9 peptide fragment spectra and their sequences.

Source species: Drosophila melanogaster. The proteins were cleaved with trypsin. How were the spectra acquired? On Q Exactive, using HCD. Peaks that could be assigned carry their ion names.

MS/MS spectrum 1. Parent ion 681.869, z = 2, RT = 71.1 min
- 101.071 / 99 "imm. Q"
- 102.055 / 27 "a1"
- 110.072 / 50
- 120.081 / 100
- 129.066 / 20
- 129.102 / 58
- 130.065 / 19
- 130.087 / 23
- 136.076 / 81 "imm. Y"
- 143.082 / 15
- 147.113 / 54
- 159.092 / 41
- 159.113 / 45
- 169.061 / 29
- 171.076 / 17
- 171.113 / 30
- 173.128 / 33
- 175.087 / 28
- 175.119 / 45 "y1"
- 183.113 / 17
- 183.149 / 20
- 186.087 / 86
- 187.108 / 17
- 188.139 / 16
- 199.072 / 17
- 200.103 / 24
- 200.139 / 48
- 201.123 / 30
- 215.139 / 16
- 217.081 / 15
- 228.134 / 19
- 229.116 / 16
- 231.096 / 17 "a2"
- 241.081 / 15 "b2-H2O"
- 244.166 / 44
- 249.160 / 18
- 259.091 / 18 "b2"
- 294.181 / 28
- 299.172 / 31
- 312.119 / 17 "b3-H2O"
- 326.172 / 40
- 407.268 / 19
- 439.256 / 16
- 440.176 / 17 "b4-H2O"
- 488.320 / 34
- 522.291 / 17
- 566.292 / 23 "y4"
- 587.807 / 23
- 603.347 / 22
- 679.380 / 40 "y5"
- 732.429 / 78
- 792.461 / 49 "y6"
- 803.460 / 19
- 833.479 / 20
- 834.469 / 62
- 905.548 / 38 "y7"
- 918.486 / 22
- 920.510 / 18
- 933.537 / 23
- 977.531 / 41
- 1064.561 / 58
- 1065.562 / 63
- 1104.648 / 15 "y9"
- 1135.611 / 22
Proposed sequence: EEAQLLLEVYR
Conf.: secure
Intensity explained: 24%
Bond coverage: 6 of 10

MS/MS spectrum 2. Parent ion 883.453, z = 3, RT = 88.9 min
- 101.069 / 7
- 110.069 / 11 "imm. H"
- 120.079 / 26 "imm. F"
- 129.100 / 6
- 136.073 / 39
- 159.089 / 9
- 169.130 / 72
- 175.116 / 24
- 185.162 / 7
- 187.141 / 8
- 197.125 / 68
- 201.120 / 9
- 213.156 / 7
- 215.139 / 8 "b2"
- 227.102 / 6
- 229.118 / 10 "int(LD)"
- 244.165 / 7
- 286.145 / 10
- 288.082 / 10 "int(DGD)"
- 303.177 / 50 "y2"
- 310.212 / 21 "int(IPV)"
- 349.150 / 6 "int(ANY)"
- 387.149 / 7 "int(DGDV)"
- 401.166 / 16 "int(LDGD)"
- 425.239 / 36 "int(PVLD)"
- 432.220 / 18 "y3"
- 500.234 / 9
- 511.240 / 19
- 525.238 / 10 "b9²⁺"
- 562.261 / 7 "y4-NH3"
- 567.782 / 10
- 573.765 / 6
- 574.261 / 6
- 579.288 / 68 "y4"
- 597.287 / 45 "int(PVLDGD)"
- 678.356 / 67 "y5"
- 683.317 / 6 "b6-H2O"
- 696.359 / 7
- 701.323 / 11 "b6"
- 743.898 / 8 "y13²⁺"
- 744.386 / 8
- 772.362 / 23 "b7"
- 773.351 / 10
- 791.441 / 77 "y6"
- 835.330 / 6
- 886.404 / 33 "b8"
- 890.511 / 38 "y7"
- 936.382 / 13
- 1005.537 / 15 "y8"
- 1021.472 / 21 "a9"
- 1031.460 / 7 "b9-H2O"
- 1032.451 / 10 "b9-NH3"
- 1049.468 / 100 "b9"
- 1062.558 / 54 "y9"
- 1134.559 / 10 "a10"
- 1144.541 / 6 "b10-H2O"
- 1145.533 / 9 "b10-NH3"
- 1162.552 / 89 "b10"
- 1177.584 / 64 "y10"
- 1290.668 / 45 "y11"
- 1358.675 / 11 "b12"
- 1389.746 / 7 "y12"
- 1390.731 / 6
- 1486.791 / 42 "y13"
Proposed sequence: ITDFSHANYIPVLDGDVLVFEQR
Conf.: secure
Intensity explained: 75%
Bond coverage: 17 of 22

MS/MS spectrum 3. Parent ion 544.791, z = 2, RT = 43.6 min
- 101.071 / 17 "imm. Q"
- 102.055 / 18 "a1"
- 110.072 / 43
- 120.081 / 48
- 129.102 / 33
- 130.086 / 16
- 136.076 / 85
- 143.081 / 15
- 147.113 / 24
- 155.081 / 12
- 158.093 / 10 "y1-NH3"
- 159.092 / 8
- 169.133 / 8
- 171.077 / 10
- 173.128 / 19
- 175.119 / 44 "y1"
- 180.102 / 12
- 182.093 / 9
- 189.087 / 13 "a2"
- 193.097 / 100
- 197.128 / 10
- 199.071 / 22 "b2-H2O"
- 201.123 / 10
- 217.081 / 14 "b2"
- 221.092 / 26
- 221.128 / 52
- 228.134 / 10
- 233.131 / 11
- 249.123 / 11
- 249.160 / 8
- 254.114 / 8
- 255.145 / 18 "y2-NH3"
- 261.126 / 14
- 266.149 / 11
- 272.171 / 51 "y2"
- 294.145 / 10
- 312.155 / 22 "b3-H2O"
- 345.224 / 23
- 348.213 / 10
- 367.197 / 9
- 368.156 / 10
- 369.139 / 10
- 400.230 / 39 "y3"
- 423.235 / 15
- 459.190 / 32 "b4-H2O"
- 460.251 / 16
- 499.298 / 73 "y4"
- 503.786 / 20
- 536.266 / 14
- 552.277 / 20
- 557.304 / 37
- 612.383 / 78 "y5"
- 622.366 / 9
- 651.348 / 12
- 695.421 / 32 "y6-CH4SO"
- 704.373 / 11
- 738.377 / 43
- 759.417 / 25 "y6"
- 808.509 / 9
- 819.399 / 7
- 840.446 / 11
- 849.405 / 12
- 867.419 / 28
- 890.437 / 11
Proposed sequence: ESLM(+15.99)IVQPR
Conf.: secure
Intensity explained: 35%
Bond coverage: 7 of 8

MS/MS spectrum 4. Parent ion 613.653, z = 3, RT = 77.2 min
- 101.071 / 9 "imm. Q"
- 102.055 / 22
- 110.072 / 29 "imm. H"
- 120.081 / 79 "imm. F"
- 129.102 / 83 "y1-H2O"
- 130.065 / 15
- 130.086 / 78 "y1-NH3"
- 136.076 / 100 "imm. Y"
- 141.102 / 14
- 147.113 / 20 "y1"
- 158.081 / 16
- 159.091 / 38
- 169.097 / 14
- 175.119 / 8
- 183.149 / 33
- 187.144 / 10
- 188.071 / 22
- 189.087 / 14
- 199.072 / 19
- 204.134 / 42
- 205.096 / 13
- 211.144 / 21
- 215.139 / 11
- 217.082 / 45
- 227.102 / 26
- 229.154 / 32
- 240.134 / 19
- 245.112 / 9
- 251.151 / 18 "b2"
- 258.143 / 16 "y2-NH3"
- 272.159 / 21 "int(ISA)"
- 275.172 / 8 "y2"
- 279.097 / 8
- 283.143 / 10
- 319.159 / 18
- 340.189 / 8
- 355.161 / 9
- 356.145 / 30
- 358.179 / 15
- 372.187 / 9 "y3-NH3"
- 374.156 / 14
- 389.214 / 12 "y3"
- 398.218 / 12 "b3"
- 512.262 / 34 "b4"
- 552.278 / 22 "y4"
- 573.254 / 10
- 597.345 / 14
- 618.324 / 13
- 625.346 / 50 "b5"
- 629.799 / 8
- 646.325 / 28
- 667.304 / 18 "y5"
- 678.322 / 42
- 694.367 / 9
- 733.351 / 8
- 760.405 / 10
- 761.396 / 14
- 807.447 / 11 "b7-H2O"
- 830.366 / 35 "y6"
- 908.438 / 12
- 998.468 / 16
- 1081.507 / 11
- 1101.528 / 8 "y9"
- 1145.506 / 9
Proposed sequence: IHFNIISAIYDYNQK
Conf.: secure
Intensity explained: 47%
Bond coverage: 11 of 14

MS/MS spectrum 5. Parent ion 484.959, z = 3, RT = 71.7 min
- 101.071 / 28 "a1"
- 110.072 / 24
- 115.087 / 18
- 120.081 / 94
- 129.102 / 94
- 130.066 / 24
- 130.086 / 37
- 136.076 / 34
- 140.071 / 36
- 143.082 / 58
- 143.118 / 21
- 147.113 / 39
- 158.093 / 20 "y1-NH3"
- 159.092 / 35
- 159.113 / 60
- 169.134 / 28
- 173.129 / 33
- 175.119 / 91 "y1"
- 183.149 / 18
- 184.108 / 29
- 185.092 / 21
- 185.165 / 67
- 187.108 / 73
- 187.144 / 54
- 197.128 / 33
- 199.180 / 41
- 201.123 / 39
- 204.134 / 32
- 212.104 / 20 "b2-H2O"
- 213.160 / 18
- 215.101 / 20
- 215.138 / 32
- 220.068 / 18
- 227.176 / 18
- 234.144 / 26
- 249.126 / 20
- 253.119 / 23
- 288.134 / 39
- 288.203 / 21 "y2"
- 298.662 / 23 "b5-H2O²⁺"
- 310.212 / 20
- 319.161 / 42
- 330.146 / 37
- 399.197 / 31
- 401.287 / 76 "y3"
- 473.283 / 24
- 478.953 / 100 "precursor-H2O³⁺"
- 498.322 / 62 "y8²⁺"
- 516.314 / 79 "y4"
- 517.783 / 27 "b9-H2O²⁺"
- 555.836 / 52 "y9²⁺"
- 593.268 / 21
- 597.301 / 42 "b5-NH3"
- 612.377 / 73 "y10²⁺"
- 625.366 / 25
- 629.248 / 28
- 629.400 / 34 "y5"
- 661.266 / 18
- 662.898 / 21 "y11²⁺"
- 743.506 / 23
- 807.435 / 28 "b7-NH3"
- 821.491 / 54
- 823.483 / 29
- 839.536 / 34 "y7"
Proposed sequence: QTLDRPLLDLLR
Conf.: probable
Intensity explained: 34%
Bond coverage: 10 of 11

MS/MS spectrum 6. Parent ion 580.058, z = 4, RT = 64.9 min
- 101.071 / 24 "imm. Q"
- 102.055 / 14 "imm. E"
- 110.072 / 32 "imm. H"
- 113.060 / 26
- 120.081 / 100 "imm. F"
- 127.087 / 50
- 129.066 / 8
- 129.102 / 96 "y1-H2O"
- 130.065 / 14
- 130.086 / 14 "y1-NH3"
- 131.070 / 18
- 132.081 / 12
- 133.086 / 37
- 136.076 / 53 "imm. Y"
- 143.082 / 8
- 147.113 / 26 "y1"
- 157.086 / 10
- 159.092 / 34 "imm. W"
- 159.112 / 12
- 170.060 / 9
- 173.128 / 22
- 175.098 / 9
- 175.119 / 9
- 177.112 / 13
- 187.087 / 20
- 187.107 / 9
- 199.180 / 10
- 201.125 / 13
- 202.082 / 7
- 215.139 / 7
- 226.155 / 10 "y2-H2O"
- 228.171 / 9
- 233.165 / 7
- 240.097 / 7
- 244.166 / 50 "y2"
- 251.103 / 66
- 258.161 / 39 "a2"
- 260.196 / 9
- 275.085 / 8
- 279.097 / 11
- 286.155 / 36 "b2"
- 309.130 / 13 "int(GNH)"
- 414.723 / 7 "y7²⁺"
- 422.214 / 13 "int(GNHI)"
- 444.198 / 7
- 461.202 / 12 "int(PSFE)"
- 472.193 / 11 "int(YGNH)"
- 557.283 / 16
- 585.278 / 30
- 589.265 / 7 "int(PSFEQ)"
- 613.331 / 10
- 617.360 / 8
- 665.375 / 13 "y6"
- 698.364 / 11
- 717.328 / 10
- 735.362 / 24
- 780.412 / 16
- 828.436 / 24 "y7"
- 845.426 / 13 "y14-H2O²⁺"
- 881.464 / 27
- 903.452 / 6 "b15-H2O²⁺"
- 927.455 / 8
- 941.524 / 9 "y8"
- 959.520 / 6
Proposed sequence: VWVKPSFEQQFLYGNHIPK
Conf.: probable
Intensity explained: 52%
Bond coverage: 6 of 18

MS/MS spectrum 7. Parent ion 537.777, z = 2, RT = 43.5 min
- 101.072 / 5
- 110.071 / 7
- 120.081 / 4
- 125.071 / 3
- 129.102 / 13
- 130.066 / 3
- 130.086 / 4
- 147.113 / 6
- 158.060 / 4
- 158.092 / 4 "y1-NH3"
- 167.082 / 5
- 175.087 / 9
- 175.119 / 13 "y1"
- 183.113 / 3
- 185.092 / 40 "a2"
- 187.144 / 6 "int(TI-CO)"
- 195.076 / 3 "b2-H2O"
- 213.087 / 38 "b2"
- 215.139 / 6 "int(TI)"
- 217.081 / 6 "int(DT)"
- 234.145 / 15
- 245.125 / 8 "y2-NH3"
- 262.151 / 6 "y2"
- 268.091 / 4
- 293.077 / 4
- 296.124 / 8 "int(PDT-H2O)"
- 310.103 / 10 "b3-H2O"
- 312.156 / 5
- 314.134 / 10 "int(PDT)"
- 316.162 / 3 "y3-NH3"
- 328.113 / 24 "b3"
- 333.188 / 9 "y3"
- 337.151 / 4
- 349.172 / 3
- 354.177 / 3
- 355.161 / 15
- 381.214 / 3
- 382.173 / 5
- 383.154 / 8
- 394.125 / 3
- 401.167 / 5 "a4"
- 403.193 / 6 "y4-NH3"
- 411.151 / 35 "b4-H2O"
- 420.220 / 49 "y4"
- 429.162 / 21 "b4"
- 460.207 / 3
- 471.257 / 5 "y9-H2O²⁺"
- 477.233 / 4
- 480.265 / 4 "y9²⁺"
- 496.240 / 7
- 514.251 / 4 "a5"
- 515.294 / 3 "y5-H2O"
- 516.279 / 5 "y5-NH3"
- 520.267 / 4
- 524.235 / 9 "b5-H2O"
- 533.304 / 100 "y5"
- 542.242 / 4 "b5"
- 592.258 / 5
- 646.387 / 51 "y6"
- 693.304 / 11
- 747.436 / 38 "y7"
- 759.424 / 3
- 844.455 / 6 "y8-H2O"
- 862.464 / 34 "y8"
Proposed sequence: DPDTIISASR
Conf.: secure
Intensity explained: 77%
Bond coverage: 9 of 9

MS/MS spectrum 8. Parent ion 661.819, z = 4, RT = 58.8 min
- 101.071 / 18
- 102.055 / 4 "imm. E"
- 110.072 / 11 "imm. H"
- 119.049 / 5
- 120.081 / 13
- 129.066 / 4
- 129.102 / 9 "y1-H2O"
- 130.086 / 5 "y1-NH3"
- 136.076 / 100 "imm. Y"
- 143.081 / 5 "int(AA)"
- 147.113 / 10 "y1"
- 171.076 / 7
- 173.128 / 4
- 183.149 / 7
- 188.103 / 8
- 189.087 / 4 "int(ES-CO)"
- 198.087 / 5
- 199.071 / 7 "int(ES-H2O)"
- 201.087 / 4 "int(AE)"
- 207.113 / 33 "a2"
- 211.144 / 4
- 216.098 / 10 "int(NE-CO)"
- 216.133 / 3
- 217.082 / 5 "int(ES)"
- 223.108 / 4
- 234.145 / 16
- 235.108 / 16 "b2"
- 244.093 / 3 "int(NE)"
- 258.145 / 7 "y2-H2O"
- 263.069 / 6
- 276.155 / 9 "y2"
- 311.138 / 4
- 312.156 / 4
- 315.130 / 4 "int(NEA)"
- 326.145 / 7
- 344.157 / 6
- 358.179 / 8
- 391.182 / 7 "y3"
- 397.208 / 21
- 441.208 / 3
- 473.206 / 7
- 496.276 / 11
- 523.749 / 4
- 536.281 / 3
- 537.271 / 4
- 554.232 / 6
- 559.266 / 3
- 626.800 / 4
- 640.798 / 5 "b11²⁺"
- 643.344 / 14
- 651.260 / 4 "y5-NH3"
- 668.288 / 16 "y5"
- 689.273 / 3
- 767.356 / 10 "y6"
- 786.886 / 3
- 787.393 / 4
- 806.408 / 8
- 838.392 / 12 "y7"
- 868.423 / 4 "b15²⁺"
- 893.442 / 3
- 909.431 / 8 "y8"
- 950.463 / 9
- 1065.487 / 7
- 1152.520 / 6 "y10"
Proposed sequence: YAESIVVHDEHLVNEAAVNYDEK
Conf.: probable
Intensity explained: 56%
Bond coverage: 10 of 22

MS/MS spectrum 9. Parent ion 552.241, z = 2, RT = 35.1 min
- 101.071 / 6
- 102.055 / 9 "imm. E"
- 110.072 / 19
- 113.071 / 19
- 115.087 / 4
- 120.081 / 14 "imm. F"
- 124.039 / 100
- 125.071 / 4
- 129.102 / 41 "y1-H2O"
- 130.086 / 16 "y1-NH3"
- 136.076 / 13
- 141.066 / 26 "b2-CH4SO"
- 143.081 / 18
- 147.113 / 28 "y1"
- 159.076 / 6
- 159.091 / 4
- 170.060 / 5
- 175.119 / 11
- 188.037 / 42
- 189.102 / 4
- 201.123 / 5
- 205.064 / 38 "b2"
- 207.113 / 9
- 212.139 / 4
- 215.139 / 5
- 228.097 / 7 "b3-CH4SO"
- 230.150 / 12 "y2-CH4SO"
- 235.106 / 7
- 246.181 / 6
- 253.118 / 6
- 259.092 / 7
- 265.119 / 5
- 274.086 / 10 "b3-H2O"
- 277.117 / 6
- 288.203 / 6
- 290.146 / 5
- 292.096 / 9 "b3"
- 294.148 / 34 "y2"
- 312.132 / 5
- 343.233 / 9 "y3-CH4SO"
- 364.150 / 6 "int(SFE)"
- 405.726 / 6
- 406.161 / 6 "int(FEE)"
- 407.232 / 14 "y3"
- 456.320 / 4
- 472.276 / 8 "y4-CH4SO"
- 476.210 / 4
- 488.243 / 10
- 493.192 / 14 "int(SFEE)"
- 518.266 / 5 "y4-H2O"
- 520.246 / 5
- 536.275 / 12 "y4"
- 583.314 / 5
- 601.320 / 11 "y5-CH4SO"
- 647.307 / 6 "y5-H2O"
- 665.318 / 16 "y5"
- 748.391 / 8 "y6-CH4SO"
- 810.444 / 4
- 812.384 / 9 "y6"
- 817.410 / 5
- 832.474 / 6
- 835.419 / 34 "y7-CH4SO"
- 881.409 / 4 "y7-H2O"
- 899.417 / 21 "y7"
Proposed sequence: GM(+15.99)SFEEIM(+15.99)K
Conf.: secure
Intensity explained: 53%
Bond coverage: 7 of 8